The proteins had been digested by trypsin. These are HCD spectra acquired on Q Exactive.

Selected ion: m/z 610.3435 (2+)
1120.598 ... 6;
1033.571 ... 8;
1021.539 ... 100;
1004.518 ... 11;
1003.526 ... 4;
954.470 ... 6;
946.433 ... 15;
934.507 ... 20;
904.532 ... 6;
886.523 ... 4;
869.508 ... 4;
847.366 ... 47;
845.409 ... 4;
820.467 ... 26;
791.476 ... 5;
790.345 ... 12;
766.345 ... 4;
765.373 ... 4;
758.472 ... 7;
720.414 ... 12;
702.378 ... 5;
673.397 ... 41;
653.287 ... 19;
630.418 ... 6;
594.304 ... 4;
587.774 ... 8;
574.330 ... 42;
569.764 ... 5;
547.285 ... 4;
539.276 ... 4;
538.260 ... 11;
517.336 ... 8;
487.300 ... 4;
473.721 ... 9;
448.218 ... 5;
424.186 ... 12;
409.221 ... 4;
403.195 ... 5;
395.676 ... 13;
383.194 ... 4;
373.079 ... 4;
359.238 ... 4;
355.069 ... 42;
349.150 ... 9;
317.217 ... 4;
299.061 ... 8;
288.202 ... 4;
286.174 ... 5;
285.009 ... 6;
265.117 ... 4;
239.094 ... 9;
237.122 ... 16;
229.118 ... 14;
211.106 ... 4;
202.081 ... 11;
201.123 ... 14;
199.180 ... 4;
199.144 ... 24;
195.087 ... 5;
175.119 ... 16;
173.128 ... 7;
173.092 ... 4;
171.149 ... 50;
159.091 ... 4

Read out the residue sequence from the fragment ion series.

Neutral precursor mass: 1218.672 Da, from m/z 610.3435 at charge 2+.

y ladder, read from the C-terminal end, beginning with water plus a proton (19.018):
y1 175.119: +156.101 = R
y2 288.202: +113.083 = L/I
y3 359.238: +71.036 = A
y4 487.300: +128.062 = Q
y5 574.330: +87.030 = S
y6 673.397: +99.067 = V
y7 820.467: +147.070 = F
y8 934.507: +114.040 = N
y9 1021.539: +87.032 = S
y10 1120.598: +99.059 = V
Intact peptide (MH+) less the final y ion: 99.08 = V

b ladder, read from the N-terminal end, beginning with a proton (1.007):
b2 199.144: +198.137 = maybe V + V
b3 286.174: +87.030 = S
b5 547.285: +261.111 = a gap, perhaps F + N

The peptide in the match is VVSNFVSQAIR, at 1218.672 Da by calculation. Note that the steps do not separate L from I.

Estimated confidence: 99%
Peak labels:
m/z 171.149: a2
m/z 175.119: y1
m/z 199.144: b2
m/z 202.081: internal SN
m/z 286.174: b3
m/z 288.202: y2
m/z 349.150: internal SNF
m/z 359.238: y3
m/z 383.194: b4-NH3
m/z 448.218: internal VSNF
m/z 487.300: y4
m/z 547.285: b5
m/z 574.330: y5
m/z 673.397: y6
m/z 820.467: y7
m/z 934.507: y8
m/z 1003.526: y9-H2O
m/z 1004.518: y9-NH3
m/z 1021.539: y9
m/z 1120.598: y10